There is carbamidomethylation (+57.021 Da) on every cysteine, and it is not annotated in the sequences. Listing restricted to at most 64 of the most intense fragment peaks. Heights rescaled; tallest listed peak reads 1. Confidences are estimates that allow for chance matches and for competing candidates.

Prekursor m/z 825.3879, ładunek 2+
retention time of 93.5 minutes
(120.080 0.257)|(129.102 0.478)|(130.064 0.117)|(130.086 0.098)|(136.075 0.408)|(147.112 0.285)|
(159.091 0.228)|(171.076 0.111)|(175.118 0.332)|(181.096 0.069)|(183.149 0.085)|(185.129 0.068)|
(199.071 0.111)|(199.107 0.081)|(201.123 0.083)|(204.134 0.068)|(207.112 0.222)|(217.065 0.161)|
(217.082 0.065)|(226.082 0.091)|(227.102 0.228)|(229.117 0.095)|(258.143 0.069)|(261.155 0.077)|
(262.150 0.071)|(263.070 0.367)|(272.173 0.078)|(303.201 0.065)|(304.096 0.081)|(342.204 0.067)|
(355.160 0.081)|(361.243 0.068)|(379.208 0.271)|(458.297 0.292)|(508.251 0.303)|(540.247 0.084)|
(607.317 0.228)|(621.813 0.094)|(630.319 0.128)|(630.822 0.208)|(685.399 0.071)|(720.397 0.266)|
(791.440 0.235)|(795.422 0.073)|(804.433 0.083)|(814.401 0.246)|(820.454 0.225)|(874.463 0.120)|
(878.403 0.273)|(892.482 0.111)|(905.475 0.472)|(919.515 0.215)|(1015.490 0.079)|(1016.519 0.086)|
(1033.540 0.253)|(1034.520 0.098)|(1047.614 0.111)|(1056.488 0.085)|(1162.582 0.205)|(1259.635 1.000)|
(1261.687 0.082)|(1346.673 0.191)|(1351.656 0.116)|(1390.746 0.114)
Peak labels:
mz,ion
120.080,F immonium
175.118,y1
304.096,b3
342.204,int LVE
355.160,int PEQ
379.208,y3
508.251,y4
607.317,y5
621.813,y11-NH3++
630.319,y11++
720.397,y6
791.440,y7
905.475,y8
1016.519,y9-NH3
1033.540,y9
1162.582,y10
1259.635,y11
1346.673,y12
Sequence: GDMSPEQNALVEGFR, 0.90
Chemical formula: C69H108N20O25S
Monoisotopic mass: 1648.7515 Da
Mass error: +5.9 ppm
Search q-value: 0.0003
From protein: non-specific serine/threonine protein kinase (MEDL_7452, A0A8S3QA46)
Protein's organism: Mytilus edulis
Observed mass: 1648.761 Da

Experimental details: Biological source: Mytilus edulis. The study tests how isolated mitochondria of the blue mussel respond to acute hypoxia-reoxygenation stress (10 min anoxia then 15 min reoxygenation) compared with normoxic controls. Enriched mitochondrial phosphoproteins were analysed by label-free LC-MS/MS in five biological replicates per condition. Conditions of this sample: material: digestive gland mitochondria; extract: phosphoprotein enrichment; treatment: hypoxia-reoxygenation (10 min anoxia, 15 min reoxygenation). Digestion of the proteins employed trypsin. Data were collected on Q Exactive.